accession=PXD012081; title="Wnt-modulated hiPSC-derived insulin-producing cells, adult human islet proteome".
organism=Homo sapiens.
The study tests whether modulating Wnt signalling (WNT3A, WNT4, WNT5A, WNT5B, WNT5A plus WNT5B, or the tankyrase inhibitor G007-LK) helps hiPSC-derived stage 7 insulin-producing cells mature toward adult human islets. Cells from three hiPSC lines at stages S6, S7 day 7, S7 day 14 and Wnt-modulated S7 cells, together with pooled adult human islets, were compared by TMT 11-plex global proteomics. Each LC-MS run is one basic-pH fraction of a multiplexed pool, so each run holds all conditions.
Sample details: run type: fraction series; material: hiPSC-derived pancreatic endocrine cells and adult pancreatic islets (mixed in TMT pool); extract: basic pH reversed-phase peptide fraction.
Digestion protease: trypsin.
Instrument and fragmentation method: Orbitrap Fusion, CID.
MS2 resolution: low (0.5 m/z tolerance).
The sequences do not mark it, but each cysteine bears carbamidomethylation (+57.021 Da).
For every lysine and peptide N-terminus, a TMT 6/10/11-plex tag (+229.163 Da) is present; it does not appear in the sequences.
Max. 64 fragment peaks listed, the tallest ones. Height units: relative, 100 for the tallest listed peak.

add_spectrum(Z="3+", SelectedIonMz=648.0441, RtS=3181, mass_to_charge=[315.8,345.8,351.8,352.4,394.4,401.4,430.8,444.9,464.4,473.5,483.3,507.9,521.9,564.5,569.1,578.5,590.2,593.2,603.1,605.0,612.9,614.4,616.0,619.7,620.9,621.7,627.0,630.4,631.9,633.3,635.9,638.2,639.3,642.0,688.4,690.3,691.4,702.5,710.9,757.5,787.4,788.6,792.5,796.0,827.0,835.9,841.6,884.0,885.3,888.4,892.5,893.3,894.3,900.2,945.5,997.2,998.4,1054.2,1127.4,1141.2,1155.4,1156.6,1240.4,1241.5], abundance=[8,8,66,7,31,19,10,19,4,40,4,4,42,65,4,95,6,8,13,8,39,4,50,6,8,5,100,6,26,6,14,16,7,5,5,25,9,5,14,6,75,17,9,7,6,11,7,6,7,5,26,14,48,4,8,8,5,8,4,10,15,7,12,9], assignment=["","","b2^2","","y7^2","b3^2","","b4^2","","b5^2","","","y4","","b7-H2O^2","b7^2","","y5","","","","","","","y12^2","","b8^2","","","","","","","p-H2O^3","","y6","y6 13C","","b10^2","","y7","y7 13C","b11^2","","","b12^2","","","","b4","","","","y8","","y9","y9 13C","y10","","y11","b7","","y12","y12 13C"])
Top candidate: KDVSGPLPPAYSPR, 99%
PTMs: only the fixed ones; Monoisotopic mass: 1941.1089 Da; Bonds covered: 11 of 13; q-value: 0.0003; Organism: Homo sapiens; Observed mass: 1941.110 Da; Order not shown by the fragments: K1-D2, P13-R14